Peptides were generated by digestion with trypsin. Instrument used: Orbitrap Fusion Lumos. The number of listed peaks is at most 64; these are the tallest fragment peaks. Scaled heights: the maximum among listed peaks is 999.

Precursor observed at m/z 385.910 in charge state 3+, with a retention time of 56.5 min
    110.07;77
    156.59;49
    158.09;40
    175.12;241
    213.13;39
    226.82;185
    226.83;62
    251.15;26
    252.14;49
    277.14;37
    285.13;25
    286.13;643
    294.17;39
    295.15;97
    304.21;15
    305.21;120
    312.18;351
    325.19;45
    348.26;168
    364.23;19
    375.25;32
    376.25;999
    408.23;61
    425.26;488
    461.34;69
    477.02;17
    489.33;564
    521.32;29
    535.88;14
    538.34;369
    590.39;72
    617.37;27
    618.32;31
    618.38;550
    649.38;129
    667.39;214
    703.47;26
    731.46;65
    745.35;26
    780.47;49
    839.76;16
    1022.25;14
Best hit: [+304.2071]-AIELLHR (confidence 99%)
Monoisotopic mass: 1154.7096 Da | Explained intensity: 81% | Cleavages seen: 6 of 6 | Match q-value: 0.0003 | Measured neutral mass: 1154.708 Da | Order not shown by the fragments: none
Fragment matches:
| m/z | ion |
|---|---|
| 175.12 | y1 |
| 312.18 | y2 |
| 156.59 | y2^2+ |
| 425.26 | y3 |
| 213.13 | y3^2+ |
| 538.34 | y4 |
| 667.39 | y5 |
| 780.47 | y6 |
| 376.25 | b1 |
| 489.33 | b2 |
| 618.38 | b3 |
| 731.46 | b4 |
| 158.09 | y1-17 |
| 294.17 | y2-18 |
| 295.15 | y2-17 |
| 408.23 | y3-17 |
| 521.32 | y4-17 |
| 649.38 | y5-18 |
| 325.19 | y5-18^2+ |
| 348.26 | a1 |
| 461.34 | a2 |
| 590.39 | a3 |
| 703.47 | a4 |
| 251.15 | LH internal |
| 364.23 | LLH internal |
| 110.07 | immonium H |
| 305.21 | cleaved tag |